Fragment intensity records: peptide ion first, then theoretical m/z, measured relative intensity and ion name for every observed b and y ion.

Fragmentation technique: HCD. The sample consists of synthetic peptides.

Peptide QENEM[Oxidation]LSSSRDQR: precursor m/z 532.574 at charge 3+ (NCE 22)
258.108/0.20 = b(2)
303.178/0.85 = y(2)
331.172/0.04 = y(5)^2
374.688/0.38 = y(6)^2
418.204/1.00 = y(3)
474.746/0.78 = y(8)^2
548.264/0.72 = y(9)^2
612.786/0.40 = y(10)^2
647.272/0.58 = b(11)^2
669.807/0.96 = y(11)^2
734.328/0.18 = y(12)^2

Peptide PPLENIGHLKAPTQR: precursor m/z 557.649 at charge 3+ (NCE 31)
175.119/0.13 = y(1)
195.113/0.02 = b(2)
308.197/0.02 = b(3)
350.709/0.07 = y(6)^2
407.251/0.12 = y(7)^2
429.727/0.54 = b(8)^2
437.239/0.04 = b(4)
475.780/0.08 = y(8)^2
486.269/0.12 = b(9)^2
501.278/0.54 = y(4)
504.291/0.07 = y(9)^2
550.317/0.19 = b(10)^2
551.282/0.06 = b(5)
560.833/0.05 = y(10)^2
572.315/0.58 = y(5)
585.835/0.23 = b(11)^2
617.854/0.09 = y(11)^2
664.366/0.05 = b(6)
682.376/0.35 = y(12)^2
700.410/0.66 = y(6)
721.388/0.19 = b(7)
738.918/0.42 = y(13)^2
748.915/0.02 = b(14)^2
787.444/1.00 = y(14)^2
813.494/0.24 = y(7)
858.447/0.28 = b(8)
950.553/0.04 = y(8)
971.531/0.07 = b(9)
1007.574/0.09 = y(9)

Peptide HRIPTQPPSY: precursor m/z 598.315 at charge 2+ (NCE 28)
182.081/0.02 = y(1)
269.113/0.01 = y(2)
294.167/0.07 = b(2)
366.166/0.09 = y(3)
367.209/0.13 = b(6)^2
407.251/0.07 = b(3)
415.735/0.17 = b(7)^2
463.219/1.00 = y(4)
504.304/0.01 = b(4)
507.778/0.08 = b(9)^2
591.277/0.01 = y(5)
605.352/0.03 = b(5)
692.325/0.01 = y(6)
733.410/0.88 = b(6)
789.378/0.04 = y(7)
830.463/0.02 = b(7)
902.462/0.04 = y(8)
1014.548/0.01 = b(9)
1058.563/0.02 = y(9)

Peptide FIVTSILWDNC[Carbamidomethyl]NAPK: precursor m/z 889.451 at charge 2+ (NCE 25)
147.113/0.03 = y(1)
244.166/0.40 = y(2)
261.160/0.59 = b(2)
315.203/0.10 = y(3)
360.228/0.22 = b(3)
429.246/0.04 = y(4)
461.276/0.15 = b(4)
548.308/0.11 = b(5)
589.276/0.06 = y(5)
661.392/0.14 = b(6)
703.319/0.19 = y(6)
774.476/0.12 = b(7)
818.346/0.45 = y(7)
1004.425/1.00 = y(8)
1117.510/0.89 = y(9)
1230.594/0.23 = y(10)
1317.626/0.21 = y(11)
1418.673/0.27 = y(12)
1517.742/0.15 = y(13)

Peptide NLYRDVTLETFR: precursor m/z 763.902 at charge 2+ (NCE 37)
175.119/1.00 = y(1)
228.134/0.50 = b(2)
322.187/0.17 = y(2)
391.198/0.17 = b(3)
423.235/0.67 = y(3)
431.725/0.04 = b(7)^2
547.299/0.18 = b(4)
552.278/0.19 = y(4)
552.788/0.02 = b(9)^2
568.807/0.08 = y(9)^2
603.312/0.01 = b(10)^2
650.338/0.10 = y(10)^2
662.326/0.36 = b(5)
665.362/0.22 = y(5)
706.880/0.04 = y(11)^2
761.394/0.13 = b(6)
766.409/0.51 = y(6)
862.442/0.31 = b(7)
865.478/0.55 = y(7)
975.526/0.27 = b(8)
980.505/0.63 = y(8)
1104.568/0.51 = b(9)
1205.616/0.14 = b(10)
1352.684/0.06 = b(11)

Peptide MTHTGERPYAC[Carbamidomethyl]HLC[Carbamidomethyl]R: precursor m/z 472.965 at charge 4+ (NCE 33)
175.119/0.15 = y(1)
224.620/0.02 = y(3)^2
233.095/0.09 = b(2)
293.150/0.15 = y(4)^2
335.150/0.35 = y(2)
359.497/0.02 = y(8)^3
370.154/0.06 = b(3)
373.165/0.04 = y(5)^2
408.684/0.03 = y(6)^2
411.531/0.04 = y(9)^3
448.234/0.58 = y(3)
471.202/0.01 = b(4)
473.552/0.23 = y(11)^3
490.215/0.04 = y(7)^2
507.235/0.59 = y(12)^3
528.224/0.02 = b(5)
537.245/0.06 = b(9)^2
538.742/0.13 = y(8)^2
552.921/0.38 = y(13)^3
572.764/0.03 = b(10)^2
585.293/0.23 = y(4)
586.603/0.16 = y(14)^3
616.792/0.05 = y(9)^2
681.314/0.05 = y(10)^2
709.824/0.47 = y(11)^2
721.309/0.02 = b(12)^2
745.323/0.07 = y(5)
760.348/1.00 = y(12)^2
816.360/0.06 = y(6)
828.878/0.02 = y(13)^2
979.424/0.02 = y(7)
1073.483/0.01 = b(9)
1076.476/0.07 = y(8)

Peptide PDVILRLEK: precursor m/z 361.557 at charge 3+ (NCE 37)
147.113/0.32 = y(1)
213.087/0.60 = b(2)
276.155/0.07 = y(2)
312.155/0.20 = b(3)
329.716/0.01 = y(5)^2
347.716/0.05 = b(6)^2
386.258/0.10 = y(6)^2
389.239/0.12 = y(3)
425.239/0.01 = b(4)
435.792/0.01 = y(7)^2
493.306/0.01 = y(8)^2
545.341/0.23 = y(4)
658.425/1.00 = y(5)
694.425/0.02 = b(6)
771.509/0.89 = y(6)
870.577/0.01 = y(7)